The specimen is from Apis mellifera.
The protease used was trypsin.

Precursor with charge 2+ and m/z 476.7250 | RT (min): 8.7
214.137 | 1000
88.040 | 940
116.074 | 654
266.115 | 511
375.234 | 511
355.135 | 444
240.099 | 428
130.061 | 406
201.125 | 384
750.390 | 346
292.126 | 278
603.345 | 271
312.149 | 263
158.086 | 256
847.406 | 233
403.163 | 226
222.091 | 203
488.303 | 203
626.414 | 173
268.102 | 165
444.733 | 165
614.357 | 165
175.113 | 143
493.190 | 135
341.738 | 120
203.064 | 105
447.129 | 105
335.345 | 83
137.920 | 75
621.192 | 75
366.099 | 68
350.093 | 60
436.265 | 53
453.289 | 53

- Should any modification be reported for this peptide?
  Yes. To be listed: oxidation on M3.

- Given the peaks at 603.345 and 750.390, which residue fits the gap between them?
  Gap: 147.045 | Match: methionine (M) with oxidation | Residue mass: 147.035

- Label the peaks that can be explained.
  175.113 y(1)
375.234 y(3)
488.303 y(4)
603.345 y(5)
750.390 y(6)
203.064 b(2)
350.093 b(3)
158.086 y(1)-NH3
447.129 b(4)-H2O
88.040 a(1)

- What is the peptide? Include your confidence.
  DSM(ox)DIISR 99%

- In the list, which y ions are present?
  y1, y3, y4, y5 and y6.

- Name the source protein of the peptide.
  Ornithine aminotransferase, mitochondrial (410582, A0A7M7IW91), residues 475 to 482.